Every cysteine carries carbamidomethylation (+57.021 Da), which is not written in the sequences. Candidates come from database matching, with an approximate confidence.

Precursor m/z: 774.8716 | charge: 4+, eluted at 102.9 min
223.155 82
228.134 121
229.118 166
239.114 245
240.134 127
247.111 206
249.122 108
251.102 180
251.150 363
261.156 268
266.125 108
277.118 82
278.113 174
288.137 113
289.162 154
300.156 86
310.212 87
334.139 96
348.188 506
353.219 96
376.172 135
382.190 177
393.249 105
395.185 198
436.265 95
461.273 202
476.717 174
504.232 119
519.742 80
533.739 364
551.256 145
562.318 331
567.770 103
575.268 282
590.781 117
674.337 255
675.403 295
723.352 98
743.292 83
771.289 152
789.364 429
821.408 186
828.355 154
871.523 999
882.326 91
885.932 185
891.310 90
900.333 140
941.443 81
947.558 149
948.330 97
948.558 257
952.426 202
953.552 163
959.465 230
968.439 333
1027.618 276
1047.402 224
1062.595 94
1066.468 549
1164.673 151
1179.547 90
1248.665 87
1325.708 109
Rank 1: THHQAVDYNIFEGMECHGVPVITISGGK
Certainty: 0.99
Mods: only the fixed ones
Formula: C135H206N38O42S2
Calculated mass: 3095.4593 Da
Precursor error: -0.7 ppm
Explained intensity: 63%
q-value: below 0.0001
Neutral mass: 3095.457 Da
Order taken from the database: T1-H2, G13-C16, G18-V19, P20-V21, G26-K28
Identified fragments:
223.155 82 unassigned
228.134 121 int. NI
229.118 166 unassigned
239.114 245 b2+
240.134 127 unassigned
247.111 206 unassigned
249.122 108 int. FE-CO
251.102 180 unassigned
251.150 363 unassigned
261.156 268 y3+
266.125 108 int. HQ
277.118 82 int. FE
278.113 174 int. YN
288.137 113 b5++
289.162 154 unassigned
300.156 86 unassigned
310.212 87 int. PVI
334.139 96 int. FEG
348.188 506 y4+
353.219 96 int. GVPV
376.172 135 b3+
382.190 177 unassigned
393.249 105 unassigned
395.185 198 b7++
436.265 95 y9++
461.273 202 y5+
476.717 174 b8++
504.232 119 b4+
519.742 80 unassigned
533.739 364 b9++
551.256 145 unassigned
562.318 331 y6+
567.770 103 unassigned
575.268 282 b5+
590.781 117 unassigned
674.337 255 b6+
675.403 295 y7+
723.352 98 unassigned
743.292 83 unassigned
771.289 152 unassigned
789.364 429 b7+
821.408 186 y16++
828.355 154 unassigned
871.523 999 y9+
882.326 91 unassigned
885.932 185 y17++
891.310 90 unassigned
900.333 140 unassigned
941.443 81 unassigned
947.558 149 unassigned
948.330 97 unassigned
948.558 257 unassigned
952.426 202 b8+
953.552 163 unassigned
959.465 230 y18++
968.439 333 unassigned
1027.618 276 y11+
1047.402 224 unassigned
1062.595 94 unassigned
1066.468 549 b9+
1164.673 151 y12+
1179.547 90 b10+
1248.665 87 unassigned
1325.708 109 unassigned

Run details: Taxon: Dicentrarchus labrax. Proteins were proteolysed with trypsin. Acquisition was done on Q Exactive.